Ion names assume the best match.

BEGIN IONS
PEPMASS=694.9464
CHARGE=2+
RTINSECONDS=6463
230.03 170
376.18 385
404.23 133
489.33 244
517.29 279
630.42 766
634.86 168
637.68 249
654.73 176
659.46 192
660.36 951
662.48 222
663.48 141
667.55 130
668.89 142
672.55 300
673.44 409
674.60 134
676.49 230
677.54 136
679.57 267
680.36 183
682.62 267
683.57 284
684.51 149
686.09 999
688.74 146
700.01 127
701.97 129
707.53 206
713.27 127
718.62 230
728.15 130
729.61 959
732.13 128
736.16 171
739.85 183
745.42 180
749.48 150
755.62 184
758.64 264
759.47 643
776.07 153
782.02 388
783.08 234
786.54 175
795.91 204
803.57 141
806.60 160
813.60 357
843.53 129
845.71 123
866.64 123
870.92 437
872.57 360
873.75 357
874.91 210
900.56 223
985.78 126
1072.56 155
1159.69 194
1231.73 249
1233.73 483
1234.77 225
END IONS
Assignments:
mz,ion
660.36,y4
759.47,y5 +V
872.57,y6 +L
985.78,y7 +L
1072.56,y8 +S
404.23,b2 +[+229.1629]-SS
517.29,b3 +L
630.42,b4 +L
786.54,b6 +VG
900.56,b7 +N
376.18,a2 or y1
489.33,y2 or a3
686.09,p-H2O(2+)
Sequence: [+229.1629]-SSLLVGNLK[+229.1629], almost certain
Elemental formula: C57[13C]8H115N13[15N]2O17 | Precursor error: -1.6 ppm | Cleavages seen: 7 of 8 | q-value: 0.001 | From protein: Polyhomeotic-like protein 2 (PHC2, Q8IXK0) | Location: 590-598 | Species: Homo sapiens

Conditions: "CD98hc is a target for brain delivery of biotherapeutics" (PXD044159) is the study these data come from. In terms of species, the sample is from Homo sapiens. Proteolysis was carried out with trypsin. How were the spectra acquired? On Orbitrap Fusion, using CID. The fragment scans are low resolution (about ±0.5 m/z).